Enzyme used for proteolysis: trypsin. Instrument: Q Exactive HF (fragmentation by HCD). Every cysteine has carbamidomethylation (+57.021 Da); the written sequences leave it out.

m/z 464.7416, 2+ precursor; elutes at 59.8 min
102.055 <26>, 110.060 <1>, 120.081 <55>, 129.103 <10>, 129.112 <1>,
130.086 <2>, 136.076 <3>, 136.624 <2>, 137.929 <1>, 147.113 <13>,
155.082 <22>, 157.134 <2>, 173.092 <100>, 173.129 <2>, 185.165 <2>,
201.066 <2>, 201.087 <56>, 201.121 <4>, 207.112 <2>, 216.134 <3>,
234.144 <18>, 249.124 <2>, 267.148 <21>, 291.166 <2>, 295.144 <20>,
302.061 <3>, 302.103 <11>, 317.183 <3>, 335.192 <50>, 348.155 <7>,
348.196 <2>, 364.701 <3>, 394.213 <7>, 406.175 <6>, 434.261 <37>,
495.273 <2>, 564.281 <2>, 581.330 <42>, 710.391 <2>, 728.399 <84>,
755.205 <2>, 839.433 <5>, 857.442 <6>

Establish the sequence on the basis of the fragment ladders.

Since the precursor at m/z 464.7416 has charge 2+, its neutral mass is 927.469 Da.

y series from the C-terminal end, starting value H2O + H+ (19.018):
y1 147.113: +128.095 = K
y2 234.144: +87.031 = S
y3 335.192: +101.048 = T
y4 434.261: +99.069 = V
y5 581.330: +147.069 = F
y6 728.399: +147.069 = F
y7 857.442: +129.043 = E
MH+ minus the last y ion: 71.03 = A

b ions: N-terminus first, starting mass one proton (1.007):
b2 201.087: +200.080 = a gap that could be A + E
b3 348.155: +147.068 = F

Match = AEFFVTSK, mass (calc.) = 927.470 Da.

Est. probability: 0.99
Fragment annotation:
* 102.055 = immonium E
* 120.081 = immonium F
* 129.103 = y1-H2O
* 130.086 = y1-NH3
* 147.113 = y1
* 173.092 = a2
* 201.087 = b2
* 216.134 = y2-H2O
* 234.144 = y2
* 267.148 = int(FF-CO)
* 291.166 = y5²⁺
* 295.144 = int(FF)
* 317.183 = y3-H2O
* 335.192 = y3
* 348.155 = b3
* 364.701 = y6²⁺
* 394.213 = int(FFV)
* 434.261 = y4
* 581.330 = y5
* 710.391 = y6-H2O
* 728.399 = y6
* 839.433 = y7-H2O
* 857.442 = y7